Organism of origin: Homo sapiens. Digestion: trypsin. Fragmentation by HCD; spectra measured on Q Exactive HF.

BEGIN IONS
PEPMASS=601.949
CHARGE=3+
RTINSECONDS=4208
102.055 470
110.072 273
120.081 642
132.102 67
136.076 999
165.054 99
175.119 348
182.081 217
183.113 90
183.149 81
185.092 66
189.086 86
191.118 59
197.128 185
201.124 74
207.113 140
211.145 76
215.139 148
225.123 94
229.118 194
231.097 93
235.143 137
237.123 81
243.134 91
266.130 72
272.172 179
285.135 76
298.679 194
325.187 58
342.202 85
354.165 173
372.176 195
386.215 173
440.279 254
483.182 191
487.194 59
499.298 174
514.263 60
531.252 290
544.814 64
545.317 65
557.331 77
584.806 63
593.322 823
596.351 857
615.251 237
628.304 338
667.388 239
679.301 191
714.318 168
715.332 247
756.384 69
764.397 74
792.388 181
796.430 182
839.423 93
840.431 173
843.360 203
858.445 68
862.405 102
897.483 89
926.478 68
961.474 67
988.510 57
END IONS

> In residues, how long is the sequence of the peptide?
Its length is 16 residues.

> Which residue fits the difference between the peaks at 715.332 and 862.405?
The two peaks differ by 147.073; this matches phenylalanine (F), residue mass 147.068.

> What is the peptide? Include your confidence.
HFSDQVEVFSPPGSDR (prob. 99%)

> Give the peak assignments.
102.055 = imm. E | 110.072 = imm. H | 120.081 = imm. F | 175.119 = y(1) | 266.130 = y(5)++ | 285.135 = b(2) | 487.194 = b(4) | 531.252 = y(5) | 615.251 = b(5) | 628.304 = y(6) | 714.318 = b(6) | 715.332 = y(7) | 843.360 = b(7) | 862.405 = y(8) | 961.474 = y(9)

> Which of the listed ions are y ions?
y1, y5, y6, y7, y8 and y9.

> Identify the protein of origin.
Collagen alpha-2(VI) chain (COL6A2, P12110), residues 100 to 115.